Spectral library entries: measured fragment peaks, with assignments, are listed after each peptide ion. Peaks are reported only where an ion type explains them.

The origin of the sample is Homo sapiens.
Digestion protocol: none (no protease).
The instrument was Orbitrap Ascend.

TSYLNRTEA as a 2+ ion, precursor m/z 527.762
136.076   0.44 Imm-Y
161.092   0.21 a2
171.076   0.02 b2-H2O
189.087   0.13 b2
201.088   0.06 y2-H2O
213.087   0.01 int(TE-H2O)
223.108   0.07 int(SY-CO)
231.098   0.03 int(TE)
249.160   0.09 int(YL-CO)
251.102   0.02 int(SY)
277.155   0.02 int(YL)
334.140   0.17 b3-H2O
352.150   0.04 b3
424.716   0.02 y7-H2O^2
433.722   0.05 y7^2
437.238   0.02 a4
447.223   0.01 b4-H2O
465.233   0.01 b4
474.235   0.01 b8-H2O^2
476.246   0.05 y4
501.242   0.03 int(NRTE)
547.299   0.02 int(YLNR)
572.281   0.03 y5-H2O
573.262   0.03 y5-NH3
590.290   0.53 y5
685.363   0.03 y6-H2O
686.346   0.02 y6-NH3
703.374   0.72 y6
735.379   0.04 b6
836.425   0.05 b7
848.431   0.02 y7-H2O
849.412   0.02 y7-NH3
866.438   1.00 y7
935.451   0.04 y8-H2O
953.469   0.21 y8
965.471   0.02 b8
Conf.: 0.99

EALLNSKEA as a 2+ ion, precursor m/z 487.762
173.092   0.35 a2
183.077   0.22 b2-H2O
198.124   0.06 int(SK-H2O)
199.181   0.18 int(LL-CO)
201.087   0.43 b2
202.081   0.04 int(NS)
216.135   0.24 int(SK)
219.098   0.01 y2
227.176   0.06 int(LL)
228.135   0.07 int(LN)
296.161   0.11 b3-H2O
312.167   0.07 int(NSK-H2O)
314.172   0.15 b3
315.167   0.02 int(LNS)
322.174   0.01 y6-H2O^2
327.167   0.03 int(SKE-H2O)
330.178   0.16 int(NSK)
341.219   0.06 int(LLN)
345.177   0.08 int(SKE)
347.193   0.21 y3
399.260   0.02 a4
409.246   0.07 b4-H2O
416.215   0.04 y4-H2O
427.255   0.01 b4
428.253   0.03 int(LLNS)
434.225   0.38 y4
443.262   0.06 int(LNSK)
459.221   0.28 int(NSKE)
523.289   0.02 b5-H2O
530.258   0.09 y5-H2O
531.241   0.18 y5-NH3
548.268   1.00 y5
610.320   0.07 b6-H2O
643.341   0.05 y6-H2O
644.327   0.14 y6-NH3
661.353   0.84 y6
739.406   0.01 b7-NH3
756.428   0.04 b7
774.437   0.42 y7
845.476   0.06 y8
867.458   0.14 b8-H2O
885.467   0.05 b8
Conf.: 0.99

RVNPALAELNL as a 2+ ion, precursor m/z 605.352
132.102   0.03 y1
228.134   0.10 y2-H2O
229.118   0.08 y2-NH3
246.145   0.10 y2
314.172   0.03 int(LAE)
326.200   0.06 b6^2
342.203   0.03 y3-NH3
359.228   0.02 y3
370.220   0.08 b3
426.240   0.07 b8^2
538.310   0.16 b5
623.400   0.05 a6
651.395   0.39 b6
694.439   0.03 a7
722.432   0.42 b7
823.478   0.07 a8
851.474   1.00 b8
936.561   0.12 a9
964.563   0.47 b9
1078.600   0.09 b10
Conf.: 0.99

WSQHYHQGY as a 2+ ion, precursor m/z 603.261
110.071   0.43 Imm-H
136.076   0.58 Imm-Y
159.092   0.81 Imm-W
182.081   0.25 y1
274.119   0.12 b2
349.152   0.16 y3-H2O
420.185   0.31 b6^2
458.192   0.17 y7-NH3^2
475.698   0.48 b7-NH3^2
504.215   0.46 y4
510.222   0.32 y8^2
512.722   0.22 b8^2
667.287   0.22 y5
702.301   0.24 b5
804.339   0.24 y6
811.366   0.25 a6
822.334   0.34 b6-NH3
839.366   0.55 b6
915.384   0.28 y7-NH3
967.410   0.26 b7
1019.437   0.25 y8
1205.511   1.00 parent
Conf.: 0.99

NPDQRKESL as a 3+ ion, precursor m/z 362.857
132.102   0.13 y1
184.108   0.02 a2
195.076   0.09 b2-NH3
201.124   0.03 y2-H2O
212.103   0.02 b2
219.134   0.17 y2
310.103   0.04 b3-NH3
413.262   0.06 int(QRK)
476.272   0.03 y4
501.280   0.02 int(RKES)
528.289   0.02 int(DQRK)
542.306   0.04 int(QRKE)
594.262   0.10 b5-NH3
625.344   0.03 int(PDQRK)
632.373   0.03 y5
742.422   0.02 y6-H2O
760.430   0.77 y6
851.400   0.56 b7-NH3
857.449   0.02 y7-H2O
875.457   0.56 y7
954.497   0.10 y8-H2O
972.510   1.00 y8
Conf.: 0.99

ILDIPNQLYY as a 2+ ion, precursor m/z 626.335
136.076   1.00 Imm-Y
182.081   0.34 y1
199.181   0.16 a2
227.176   0.12 b2
340.162   0.41 int(PNQ)
342.203   0.50 b3
345.145   0.31 y2
427.293   0.13 a4
439.257   0.03 int(LDIP)
453.246   0.40 int(IPNQ)
455.287   0.11 b4
552.342   0.03 b5
616.309   0.15 int(PNQLY)
666.384   0.05 b6
776.433   0.05 b7-H2O
780.361   0.03 y6-NH3
794.441   0.62 b7
797.383   0.21 y6
879.533   0.04 a8
890.506   0.05 b8-NH3
907.527   0.23 b8
1053.564   0.03 b9-NH3
1070.592   0.03 b9
Conf.: 0.99